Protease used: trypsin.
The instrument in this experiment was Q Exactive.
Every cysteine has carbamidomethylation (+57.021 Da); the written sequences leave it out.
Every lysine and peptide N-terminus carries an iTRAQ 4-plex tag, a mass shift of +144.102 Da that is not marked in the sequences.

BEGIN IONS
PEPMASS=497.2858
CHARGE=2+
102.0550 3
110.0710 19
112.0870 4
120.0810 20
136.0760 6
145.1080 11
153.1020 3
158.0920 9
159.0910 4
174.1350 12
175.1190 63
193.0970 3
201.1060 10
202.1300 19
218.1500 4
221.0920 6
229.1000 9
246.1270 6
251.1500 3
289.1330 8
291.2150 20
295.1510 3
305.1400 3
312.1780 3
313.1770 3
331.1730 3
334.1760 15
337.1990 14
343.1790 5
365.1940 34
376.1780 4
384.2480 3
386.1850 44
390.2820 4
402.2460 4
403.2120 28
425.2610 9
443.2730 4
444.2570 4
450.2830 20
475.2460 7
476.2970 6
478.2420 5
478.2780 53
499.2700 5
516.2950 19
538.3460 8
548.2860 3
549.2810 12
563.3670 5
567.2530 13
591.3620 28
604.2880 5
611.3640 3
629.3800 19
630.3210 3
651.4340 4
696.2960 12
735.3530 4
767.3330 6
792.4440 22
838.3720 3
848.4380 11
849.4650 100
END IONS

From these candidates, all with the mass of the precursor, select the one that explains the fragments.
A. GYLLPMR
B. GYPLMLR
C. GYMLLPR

Candidate A. The b and y ions that match come to 9 for A, 5 for B and 5 for C.

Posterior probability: 0.98
Fragment annotation:
175.1190  y1
478.2780  b3
386.1850  y3-NH3
365.1940  b2
591.3620  b4
403.2120  y3
792.4440  y6
450.2830  a3
629.3800  y5
202.1300  b1
516.2950  y4
337.1990  a2
174.1350  a1
145.1080  cleaved tag
201.1060  PM-CO internal
158.0920  y1-NH3
229.1000  PM internal
289.1330  y2-NH3
136.0760  Imm-Y
499.2700  y4-NH3
563.3670  a4
112.0870  Imm-R-NH3